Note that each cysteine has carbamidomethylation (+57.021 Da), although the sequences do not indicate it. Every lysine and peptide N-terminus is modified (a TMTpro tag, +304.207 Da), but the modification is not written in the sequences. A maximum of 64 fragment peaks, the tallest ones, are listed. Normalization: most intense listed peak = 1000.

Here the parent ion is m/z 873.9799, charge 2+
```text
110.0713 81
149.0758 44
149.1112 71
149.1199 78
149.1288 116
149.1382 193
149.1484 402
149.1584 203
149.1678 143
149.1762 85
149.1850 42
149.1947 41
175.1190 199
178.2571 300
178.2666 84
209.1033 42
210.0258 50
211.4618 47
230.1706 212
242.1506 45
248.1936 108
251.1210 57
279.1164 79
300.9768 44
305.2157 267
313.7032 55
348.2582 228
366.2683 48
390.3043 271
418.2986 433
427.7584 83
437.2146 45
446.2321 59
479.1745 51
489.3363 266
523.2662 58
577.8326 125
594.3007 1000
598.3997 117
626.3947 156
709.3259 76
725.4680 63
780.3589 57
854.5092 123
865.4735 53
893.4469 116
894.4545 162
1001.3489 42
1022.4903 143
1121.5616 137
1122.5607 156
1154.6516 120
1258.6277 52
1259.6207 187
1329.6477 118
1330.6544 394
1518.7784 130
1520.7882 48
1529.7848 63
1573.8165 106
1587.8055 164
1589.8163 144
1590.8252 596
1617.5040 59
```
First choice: IAHVELADAGQYR, firm
Modifications: only the fixed ones
Intensity explained: 43%
Bonds covered: 10 of 12
Protein match: Basement membrane-specific heparan sulfate proteoglycan core protein (Hspg2, Q05793)
Species: Mus musculus
Stretches of unproven order: G10-Y12
Fragment annotation:
* 110.07 = immonium H
* 175.12 = y1+
* 305.22 = intact tag
* 390.30 = a1+
* 418.30 = b1+
* 437.21 = internal AHVE
* 489.34 = b2+
* 523.27 = y4+
* 594.30 = y5+
* 598.40 = a3+
* 626.39 = b3+
* 709.33 = y6+
* 725.47 = b4+
* 780.36 = y7+
* 854.51 = b5+
* 865.47 = parent-NH3++
* 893.45 = y8+
* 1022.49 = y9+
* 1121.56 = y10+
* 1122.56 = y10+ isotope
* 1258.63 = y11+
* 1329.65 = y12+

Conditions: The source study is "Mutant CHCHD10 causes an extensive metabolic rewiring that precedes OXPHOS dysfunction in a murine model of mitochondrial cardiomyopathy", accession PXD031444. The material is from Mus musculus. The sample: material: heart. The enzyme used for digestion was trypsin. Spectra were acquired by HCD fragmentation; the instrument was Orbitrap Fusion Lumos.